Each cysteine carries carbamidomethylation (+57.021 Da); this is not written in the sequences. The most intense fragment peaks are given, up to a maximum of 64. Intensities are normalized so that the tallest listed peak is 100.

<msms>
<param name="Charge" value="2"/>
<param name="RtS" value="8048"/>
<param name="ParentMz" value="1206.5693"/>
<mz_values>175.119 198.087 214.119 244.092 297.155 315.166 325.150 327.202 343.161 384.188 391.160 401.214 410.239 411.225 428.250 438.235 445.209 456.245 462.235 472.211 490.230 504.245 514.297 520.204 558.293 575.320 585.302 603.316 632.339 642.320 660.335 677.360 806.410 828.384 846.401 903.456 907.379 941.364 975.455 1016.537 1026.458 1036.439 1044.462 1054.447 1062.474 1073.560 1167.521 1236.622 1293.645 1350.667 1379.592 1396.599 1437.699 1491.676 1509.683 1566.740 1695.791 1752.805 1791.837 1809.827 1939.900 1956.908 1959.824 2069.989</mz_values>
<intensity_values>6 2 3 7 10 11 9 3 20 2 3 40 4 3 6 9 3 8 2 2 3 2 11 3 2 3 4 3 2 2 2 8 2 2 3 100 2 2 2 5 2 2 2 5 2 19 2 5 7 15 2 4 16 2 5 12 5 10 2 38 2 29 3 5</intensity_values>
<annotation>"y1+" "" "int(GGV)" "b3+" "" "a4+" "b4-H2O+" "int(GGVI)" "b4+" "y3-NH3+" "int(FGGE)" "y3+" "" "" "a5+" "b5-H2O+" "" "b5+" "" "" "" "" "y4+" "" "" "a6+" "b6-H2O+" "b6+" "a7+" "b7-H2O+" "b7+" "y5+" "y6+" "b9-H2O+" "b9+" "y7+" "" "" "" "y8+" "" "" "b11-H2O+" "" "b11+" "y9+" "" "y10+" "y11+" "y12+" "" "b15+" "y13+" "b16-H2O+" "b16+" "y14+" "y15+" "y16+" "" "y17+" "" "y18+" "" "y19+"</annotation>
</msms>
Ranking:
  EGGVIFGGEESGGYGIPEYLPER 0.99
Mods: none
Molecular formula: C108H158N26O37
Calculated monoisotopic mass: 2411.1281 Da
Error: -1.7 ppm
Matched intensity: 88%
Backbone bonds with an ion: 19 of 22
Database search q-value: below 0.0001
Protein's organism: Aquifex aeolicus

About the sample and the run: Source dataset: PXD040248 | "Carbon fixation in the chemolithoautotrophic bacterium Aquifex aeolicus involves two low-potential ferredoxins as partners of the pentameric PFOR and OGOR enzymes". Species of origin: Aquifex aeolicus. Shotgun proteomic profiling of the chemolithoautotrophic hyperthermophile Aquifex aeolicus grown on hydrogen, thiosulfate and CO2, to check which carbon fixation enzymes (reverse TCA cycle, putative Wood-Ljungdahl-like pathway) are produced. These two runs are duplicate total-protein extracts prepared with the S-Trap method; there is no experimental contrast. Sample details: strain: VF5; material: cells; medium: SME mineral medium with thiosulfate under H2/CO2; time: late exponential phase; extract: total protein extract (5% SDS), S-Trap digestion. Digestion enzyme: trypsin. The measurements used Q Exactive as the mass spectrometer and HCD for fragmentation.